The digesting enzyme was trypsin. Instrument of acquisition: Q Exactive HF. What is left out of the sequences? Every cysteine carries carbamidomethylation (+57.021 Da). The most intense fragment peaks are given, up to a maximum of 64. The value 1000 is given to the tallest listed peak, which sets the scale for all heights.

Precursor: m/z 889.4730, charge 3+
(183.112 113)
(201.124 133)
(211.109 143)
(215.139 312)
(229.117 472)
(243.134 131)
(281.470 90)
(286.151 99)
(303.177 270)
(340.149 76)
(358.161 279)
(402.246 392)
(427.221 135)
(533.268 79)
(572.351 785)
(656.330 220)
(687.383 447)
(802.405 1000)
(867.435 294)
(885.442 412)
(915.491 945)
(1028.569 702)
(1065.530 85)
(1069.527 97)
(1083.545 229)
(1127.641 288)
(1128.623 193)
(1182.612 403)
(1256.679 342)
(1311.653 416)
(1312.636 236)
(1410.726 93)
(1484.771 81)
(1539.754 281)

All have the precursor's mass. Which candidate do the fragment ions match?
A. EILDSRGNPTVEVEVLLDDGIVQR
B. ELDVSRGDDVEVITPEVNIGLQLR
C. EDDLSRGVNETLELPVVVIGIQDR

A: EILDSRGNPTVEVEVLLDDGIVQR.

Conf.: 95%
Peak labels:
- 303.18: y2
- 402.25: y3
- 572.35: y5
- 687.38: y6
- 802.41: y7
- 915.49: y8
- 1028.57: y9
- 1127.64: y10
- 1256.68: y11
- 243.13: b2
- 885.44: b8
- 1083.55: b10
- 1182.61: b11
- 1311.65: b12
- 656.33: b12++
- 1410.73: b13
- 1539.75: b14
- 286.15: y2-NH3
- 867.44: b8-H2O
- 1065.53: b10-H2O
- 533.27: b10-H2O++
- 215.14: a2
- 183.11: int. TV-H2O
- 201.12: int. TV
- 229.12: int. LD
- 340.15: int. EVE-H2O
- 358.16: int. EVE
- 427.22: int. PTVE